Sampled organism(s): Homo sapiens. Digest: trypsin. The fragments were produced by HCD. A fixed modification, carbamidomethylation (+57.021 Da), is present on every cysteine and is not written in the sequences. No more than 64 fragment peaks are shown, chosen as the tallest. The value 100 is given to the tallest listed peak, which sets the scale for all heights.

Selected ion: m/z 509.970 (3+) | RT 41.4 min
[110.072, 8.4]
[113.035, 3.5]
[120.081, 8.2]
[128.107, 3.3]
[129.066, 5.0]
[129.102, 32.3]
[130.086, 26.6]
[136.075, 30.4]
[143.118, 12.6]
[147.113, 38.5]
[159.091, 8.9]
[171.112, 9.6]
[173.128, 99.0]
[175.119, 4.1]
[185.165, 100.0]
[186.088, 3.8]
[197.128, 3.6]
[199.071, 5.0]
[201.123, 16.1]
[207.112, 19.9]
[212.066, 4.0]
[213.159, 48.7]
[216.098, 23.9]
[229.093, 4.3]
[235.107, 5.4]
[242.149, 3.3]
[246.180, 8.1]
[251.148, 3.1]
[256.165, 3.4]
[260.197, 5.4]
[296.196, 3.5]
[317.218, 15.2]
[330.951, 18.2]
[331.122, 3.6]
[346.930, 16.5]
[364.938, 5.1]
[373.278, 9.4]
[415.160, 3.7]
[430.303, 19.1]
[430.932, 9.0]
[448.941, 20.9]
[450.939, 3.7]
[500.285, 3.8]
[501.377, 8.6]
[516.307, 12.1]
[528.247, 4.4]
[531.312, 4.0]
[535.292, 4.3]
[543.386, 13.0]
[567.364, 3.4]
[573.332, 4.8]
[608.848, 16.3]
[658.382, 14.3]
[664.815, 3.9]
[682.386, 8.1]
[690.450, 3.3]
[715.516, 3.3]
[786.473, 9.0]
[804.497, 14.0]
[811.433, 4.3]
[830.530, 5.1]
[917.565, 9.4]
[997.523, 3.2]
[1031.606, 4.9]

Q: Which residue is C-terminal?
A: K = lysine.

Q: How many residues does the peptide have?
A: The peptide is 14 residues long.

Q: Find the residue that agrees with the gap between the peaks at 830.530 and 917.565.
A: With a residue mass of 87.032, serine (S) matches the gap of 87.035.

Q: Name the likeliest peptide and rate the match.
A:
- VLVANNSDTLKLLK (fairly high, 90%)

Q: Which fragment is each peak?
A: 129.102 (y1-H2O), 130.086 (y1-NH3), 147.113 (y1), 185.165 (a2), 213.159 (b2), 260.197 (y2), 373.278 (y3), 501.377 (y4), 516.307 (y9^2), 573.332 (y10^2), 608.848 (y11^2), 658.382 (y12^2), 830.530 (y7), 917.565 (y8), 1031.606 (y9)